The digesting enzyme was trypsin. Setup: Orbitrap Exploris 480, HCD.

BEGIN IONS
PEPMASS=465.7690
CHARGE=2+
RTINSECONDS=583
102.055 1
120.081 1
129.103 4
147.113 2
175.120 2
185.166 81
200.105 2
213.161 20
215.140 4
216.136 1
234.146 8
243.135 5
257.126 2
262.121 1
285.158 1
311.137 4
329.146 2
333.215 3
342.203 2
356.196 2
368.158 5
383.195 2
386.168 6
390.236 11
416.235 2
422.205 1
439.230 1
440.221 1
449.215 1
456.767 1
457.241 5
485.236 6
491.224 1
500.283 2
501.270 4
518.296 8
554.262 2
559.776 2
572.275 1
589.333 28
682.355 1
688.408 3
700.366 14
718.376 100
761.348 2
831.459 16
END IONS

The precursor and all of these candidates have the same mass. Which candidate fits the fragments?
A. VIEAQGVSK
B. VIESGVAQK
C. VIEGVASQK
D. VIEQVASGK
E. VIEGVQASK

Answer: A

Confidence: 0.99
Peak assignments: 718.376: y7, 185.166: a2, 589.333: y6, 213.161: b2, 831.459: y8, 700.366: y7-18, 390.236: y4, 234.146: y2, 518.296: y5, 386.168: EAQG internal, 243.135: IE internal, 215.140: IE-28 internal, 129.103: y1-18, 501.270: y5-17, 311.137: EAQ-18 internal, 333.215: y3, 147.113: y1, 416.235: y8^2+, 500.283: y5-18, 200.105: AQ internal, 342.203: b3, 257.126: AQG internal, 329.146: EAQ internal, 356.196: AQGV internal, 216.136: y2-18, 456.767: prec-18^2+, 102.055: E immonium, 285.158: QGV internal